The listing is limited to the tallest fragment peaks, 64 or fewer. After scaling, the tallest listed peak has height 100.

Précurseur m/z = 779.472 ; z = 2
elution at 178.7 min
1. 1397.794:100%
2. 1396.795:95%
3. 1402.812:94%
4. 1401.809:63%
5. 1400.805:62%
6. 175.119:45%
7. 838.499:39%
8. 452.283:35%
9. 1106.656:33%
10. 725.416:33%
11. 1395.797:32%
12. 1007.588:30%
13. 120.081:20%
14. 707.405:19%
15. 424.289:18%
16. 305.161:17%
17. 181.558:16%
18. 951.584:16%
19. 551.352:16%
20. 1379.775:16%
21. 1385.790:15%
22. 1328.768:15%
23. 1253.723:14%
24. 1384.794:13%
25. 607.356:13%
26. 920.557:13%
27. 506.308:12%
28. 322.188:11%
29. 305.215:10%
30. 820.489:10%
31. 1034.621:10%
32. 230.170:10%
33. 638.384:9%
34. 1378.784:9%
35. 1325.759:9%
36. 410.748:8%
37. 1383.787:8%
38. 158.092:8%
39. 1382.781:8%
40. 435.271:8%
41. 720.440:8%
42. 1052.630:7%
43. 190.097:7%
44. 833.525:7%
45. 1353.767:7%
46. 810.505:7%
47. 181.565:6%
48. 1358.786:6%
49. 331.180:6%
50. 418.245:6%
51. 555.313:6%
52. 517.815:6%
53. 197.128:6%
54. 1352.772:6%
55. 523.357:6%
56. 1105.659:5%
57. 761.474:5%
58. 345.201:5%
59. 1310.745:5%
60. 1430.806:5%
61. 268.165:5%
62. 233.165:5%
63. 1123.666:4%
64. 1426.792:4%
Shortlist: {"[TMTpro]-FVSSLLTALFR": "99%"}
Chemical formula: C68[13C]7H121N15[15N]2O18
Matched intensity: 41%
Cleavages seen: 10 of 10
Measured neutral mass: 1556.929 Da
Order taken from the database: none
Ions assigned:
- y1, 175.119
- y2, 322.188
- y3, 435.271
- y4, 506.308
- y5, 607.356
- y6, 720.440
- y7, 833.525
- y8, 920.557
- y9, 1007.588
- y10, 1106.656
- b1, 452.283
- b2, 551.352
- b3, 638.384
- b4, 725.416
- b5, 838.499
- b6, 951.584
- b7, 1052.630
- b8, 1123.666
- y1-17, 158.092
- y2-17, 305.161
- y3-17, 418.245
- b4-18, 707.405
- b5-18, 820.489
- b7-18, 1034.621
- b8-18, 1105.659
- a1, 424.289
- a2, 523.357
- a5, 810.505
- imm. F, 120.081
- tag ion, 305.215

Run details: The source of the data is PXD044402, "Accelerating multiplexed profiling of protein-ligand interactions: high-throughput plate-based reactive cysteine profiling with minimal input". The sample analysed here came from Homo sapiens. Cleaved with trypsin. MS instrument: Orbitrap Eclipse | fragmentation: HCD.